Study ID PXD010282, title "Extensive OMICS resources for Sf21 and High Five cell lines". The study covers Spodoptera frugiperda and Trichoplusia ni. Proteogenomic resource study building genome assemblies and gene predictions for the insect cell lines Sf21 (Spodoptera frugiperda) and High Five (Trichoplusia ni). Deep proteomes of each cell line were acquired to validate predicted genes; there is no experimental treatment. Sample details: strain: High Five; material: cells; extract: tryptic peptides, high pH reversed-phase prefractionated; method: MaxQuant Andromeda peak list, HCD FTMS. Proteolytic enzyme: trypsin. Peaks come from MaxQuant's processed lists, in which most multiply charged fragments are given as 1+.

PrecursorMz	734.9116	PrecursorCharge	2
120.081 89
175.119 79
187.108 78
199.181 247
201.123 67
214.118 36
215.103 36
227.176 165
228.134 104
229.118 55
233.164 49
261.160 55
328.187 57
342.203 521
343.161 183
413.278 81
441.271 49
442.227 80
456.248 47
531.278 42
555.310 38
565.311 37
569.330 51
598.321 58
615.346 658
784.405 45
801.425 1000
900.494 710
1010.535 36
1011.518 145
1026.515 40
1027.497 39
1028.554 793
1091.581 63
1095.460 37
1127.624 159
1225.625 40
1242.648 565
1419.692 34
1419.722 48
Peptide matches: {"LLDVQVWPETLR": 0.99}
Chemical formula: C68H109N17O19
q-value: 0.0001
Protein match: Protein unc-45 homolog B (LOC113496325, A0A7E5VSH6)
Protein's organism: Trichoplusia ni
Fragment assignments: [(175.12, "y1"), (187.11, "int DV-CO"), (199.18, "a2"), (201.12, "int LD-CO"), (215.10, "int DV"), (227.18, "b2"), (228.13, "int VQ"), (229.12, "int LD"), (328.19, "int LDV"), (342.20, "b3"), (343.16, "int DVQ"), (413.28, "a4"), (441.27, "b4"), (442.23, "int DVQV"), (456.25, "int LDVQ"), (555.31, "y9-H2O++"), (569.33, "b5"), (598.32, "y5-NH3"), (615.35, "y5"), (784.41, "y6-NH3"), (801.43, "y6"), (900.49, "y7"), (1010.54, "y8-H2O"), (1011.52, "y8-NH3"), (1028.55, "y8"), (1127.62, "y9"), (1225.63, "y10-NH3"), (1242.65, "y10")]